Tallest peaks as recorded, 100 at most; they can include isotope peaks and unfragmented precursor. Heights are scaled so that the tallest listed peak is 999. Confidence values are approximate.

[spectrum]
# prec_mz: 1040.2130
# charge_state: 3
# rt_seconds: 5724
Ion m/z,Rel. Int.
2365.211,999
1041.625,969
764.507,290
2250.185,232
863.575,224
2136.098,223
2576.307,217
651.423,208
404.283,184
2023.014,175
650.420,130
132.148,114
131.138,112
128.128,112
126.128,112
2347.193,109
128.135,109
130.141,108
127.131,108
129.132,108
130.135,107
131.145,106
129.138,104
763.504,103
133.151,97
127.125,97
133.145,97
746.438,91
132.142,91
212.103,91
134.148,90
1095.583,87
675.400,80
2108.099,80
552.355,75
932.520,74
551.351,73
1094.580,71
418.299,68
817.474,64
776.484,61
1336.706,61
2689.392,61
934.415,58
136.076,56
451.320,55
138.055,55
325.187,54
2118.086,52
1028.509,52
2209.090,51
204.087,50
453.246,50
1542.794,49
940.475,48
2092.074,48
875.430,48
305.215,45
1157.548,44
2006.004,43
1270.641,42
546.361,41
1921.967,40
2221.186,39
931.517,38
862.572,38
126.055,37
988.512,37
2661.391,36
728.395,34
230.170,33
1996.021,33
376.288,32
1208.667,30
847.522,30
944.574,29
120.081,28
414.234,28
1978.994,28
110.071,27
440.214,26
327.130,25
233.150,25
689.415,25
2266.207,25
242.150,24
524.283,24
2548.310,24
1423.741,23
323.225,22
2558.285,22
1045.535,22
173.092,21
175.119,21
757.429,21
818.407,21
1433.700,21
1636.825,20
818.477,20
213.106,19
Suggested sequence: (tmtpro)-LQEAANYIESPDRETILDPNLQATL - 90%
Elemental formula: C130[13C]7H221N33[15N]2O47 | From protein: Neuron navigator 1 (Nav1, D4A5I4) | Taxon: Rattus norvegicus
What each peak is:
reporter ion: 126.128
reporter ion: 127.125
reporter ion: 127.131
reporter ion: 128.128
reporter ion: 128.135
reporter ion: 129.132
reporter ion: 129.138
reporter ion: 130.135
reporter ion: 130.141
reporter ion: 131.138
reporter ion: 131.145
reporter ion: 132.142
reporter ion: 132.148
reporter ion: 133.145
reporter ion: 133.151
reporter ion: 134.148
Imm-Y: 136.076
y2+: 233.150
whole tag: 305.215
y4-H2O+: 414.234
b1+: 418.299
b2+: 546.361
b3+: 675.400
b4+: 746.438
b5+: 817.474
b5+ M+1: 818.477
b6+: 931.517
b7+: 1094.580
b7+ M+1: 1095.583
b9+: 1336.706
b10+: 1423.741
b16-NH3+: 2118.086

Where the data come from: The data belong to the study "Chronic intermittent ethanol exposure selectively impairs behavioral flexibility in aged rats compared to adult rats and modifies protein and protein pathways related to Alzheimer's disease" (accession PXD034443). Source organism: Rattus norvegicus. Sample conditions: material: hippocampus; time: young adult (8 weeks old at start); tmt mix: ethanol gavage and water gavage rats; fraction: 16. Proteins were subjected to digestion with trypsin. Instrument used: Q Exactive HF.